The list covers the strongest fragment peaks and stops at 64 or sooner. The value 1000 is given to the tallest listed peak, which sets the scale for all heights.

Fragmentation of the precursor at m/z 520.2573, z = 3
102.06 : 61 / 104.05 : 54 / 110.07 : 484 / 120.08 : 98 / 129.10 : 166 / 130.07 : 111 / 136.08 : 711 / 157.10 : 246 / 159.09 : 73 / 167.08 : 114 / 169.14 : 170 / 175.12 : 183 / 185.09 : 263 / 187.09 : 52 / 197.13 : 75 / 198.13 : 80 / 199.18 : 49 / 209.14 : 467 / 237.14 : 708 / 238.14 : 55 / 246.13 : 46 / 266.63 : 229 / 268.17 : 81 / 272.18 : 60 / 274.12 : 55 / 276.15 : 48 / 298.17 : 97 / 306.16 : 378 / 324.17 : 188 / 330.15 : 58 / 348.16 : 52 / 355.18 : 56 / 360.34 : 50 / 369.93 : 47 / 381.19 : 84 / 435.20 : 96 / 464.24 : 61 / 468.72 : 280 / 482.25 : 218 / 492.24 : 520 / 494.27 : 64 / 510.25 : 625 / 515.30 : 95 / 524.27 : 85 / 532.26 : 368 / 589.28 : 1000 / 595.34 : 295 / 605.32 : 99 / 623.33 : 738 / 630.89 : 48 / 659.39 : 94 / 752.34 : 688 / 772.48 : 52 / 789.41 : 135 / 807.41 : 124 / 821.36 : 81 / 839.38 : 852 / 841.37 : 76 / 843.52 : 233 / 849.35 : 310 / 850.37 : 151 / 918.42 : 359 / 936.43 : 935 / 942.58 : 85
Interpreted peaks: 175.12 is y1+ | 306.16 is y2+ | 435.20 is y3+ | 532.26 is y4+ | 266.63 is y4++ | 589.28 is y5+ | 752.34 is y6+ | 839.38 is y7+ | 936.43 is y8+ | 468.72 is y8++ | 237.14 is b2+ | 324.17 is b3+ | 510.25 is b4+ | 623.33 is b5+ | 807.41 is b7+ | 821.36 is y7-H2O+ | 918.42 is y8-H2O+ | 492.24 is b4-H2O+ | 605.32 is b5-H2O+ | 789.41 is b7-H2O+ | 209.14 is a2+ | 482.25 is a4+ | 595.34 is a5+ | 157.10 is int PS-CO | 167.08 is int PS-H2O | 185.09 is int PS | 274.12 is int SW | 298.17 is int IPS | 330.15 is int PSY-H2O | 348.16 is int PSY | 102.06 is immonium E | 104.05 is immonium M | 110.07 is immonium H | 136.08 is immonium Y | 159.09 is immonium W
Best hit: HVSWIPSYGPEMR (confidence 99%)
Mods: none | Theoretical neutral mass: 1557.7398 Da | Bond coverage: 11 of 12 | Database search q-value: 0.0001

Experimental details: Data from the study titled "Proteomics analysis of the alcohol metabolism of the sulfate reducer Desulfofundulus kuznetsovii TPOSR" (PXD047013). The sample is from Desulfofundulus sp. TPOSR. Enzymatic digestion was performed using trypsin. Instrument: Orbitrap Exploris 480, HCD.